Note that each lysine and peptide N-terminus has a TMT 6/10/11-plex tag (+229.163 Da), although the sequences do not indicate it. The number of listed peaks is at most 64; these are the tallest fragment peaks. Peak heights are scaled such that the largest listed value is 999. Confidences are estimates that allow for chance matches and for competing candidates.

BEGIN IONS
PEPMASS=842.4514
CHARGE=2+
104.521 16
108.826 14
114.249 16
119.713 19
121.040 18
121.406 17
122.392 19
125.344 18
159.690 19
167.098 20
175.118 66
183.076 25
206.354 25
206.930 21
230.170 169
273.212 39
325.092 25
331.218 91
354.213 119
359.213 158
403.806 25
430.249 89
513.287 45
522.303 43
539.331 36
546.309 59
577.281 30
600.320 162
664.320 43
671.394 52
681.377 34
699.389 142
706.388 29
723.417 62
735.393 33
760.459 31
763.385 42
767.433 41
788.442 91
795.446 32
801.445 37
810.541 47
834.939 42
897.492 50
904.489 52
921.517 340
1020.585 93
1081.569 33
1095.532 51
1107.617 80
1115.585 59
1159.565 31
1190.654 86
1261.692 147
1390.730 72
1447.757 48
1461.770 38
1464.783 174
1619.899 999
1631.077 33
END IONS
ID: EAM[Oxidation]SVPTPSPAPVR
Match confidence: very strong
Chemical formula: C70[13C]4H123N18[15N]O23S
Theoretical neutral mass: 1682.8864 Da
Error: +1.1 ppm
Bond coverage: 8 of 13
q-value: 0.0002
Measured neutral mass: 1682.888 Da
Order taken from the database: P6-T7, P8-S9, P10-V13
Peak labels: 175.118 y1 | 230.170 whole tag | 331.218 a1 | 354.213 y3-NH3 | 359.213 b1 | 430.249 b2 | 513.287 b3-CH4SO | 522.303 y5-NH3 | 539.331 y5 | 577.281 b3 | 600.320 b4-CH4SO | 664.320 b4 | 699.389 b5-CH4SO | 706.388 y7-NH3 | 723.417 y7 | 735.393 a5 | 763.385 b5 | 897.492 b7-CH4SO | 904.489 y9-NH3 | 921.517 y9 | 1020.585 y10 | 1081.569 b9-CH4SO | 1107.617 y11 | 1190.654 y12-CH4SO | 1261.692 y13-CH4SO

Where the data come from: The material is from Canis lupus familiaris. Sample conditions: strain: MDCK-II. Protease: trypsin. Recorded on Orbitrap Fusion Lumos.